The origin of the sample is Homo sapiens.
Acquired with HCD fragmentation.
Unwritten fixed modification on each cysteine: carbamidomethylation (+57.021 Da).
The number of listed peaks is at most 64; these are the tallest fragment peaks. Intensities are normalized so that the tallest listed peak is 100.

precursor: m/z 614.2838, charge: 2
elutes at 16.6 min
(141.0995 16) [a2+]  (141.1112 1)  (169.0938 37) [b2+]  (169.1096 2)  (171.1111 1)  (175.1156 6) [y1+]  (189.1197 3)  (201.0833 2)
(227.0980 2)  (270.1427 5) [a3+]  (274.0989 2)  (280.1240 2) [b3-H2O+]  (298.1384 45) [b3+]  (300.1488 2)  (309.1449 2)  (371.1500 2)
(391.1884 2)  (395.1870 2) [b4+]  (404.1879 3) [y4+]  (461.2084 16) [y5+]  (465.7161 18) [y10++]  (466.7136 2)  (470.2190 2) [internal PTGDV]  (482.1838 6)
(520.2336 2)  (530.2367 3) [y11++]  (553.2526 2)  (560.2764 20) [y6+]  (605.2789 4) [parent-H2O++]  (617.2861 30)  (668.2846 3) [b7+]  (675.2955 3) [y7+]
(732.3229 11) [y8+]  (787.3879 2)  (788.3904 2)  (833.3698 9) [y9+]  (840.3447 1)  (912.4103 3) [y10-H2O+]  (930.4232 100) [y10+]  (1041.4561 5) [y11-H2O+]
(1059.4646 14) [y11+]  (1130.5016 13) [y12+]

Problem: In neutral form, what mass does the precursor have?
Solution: 1226.553 Da, obtained as 2 × (m/z − 1.00728).

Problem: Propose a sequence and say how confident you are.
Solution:
#1 PAEPTGDVGGGDR [high, 99%]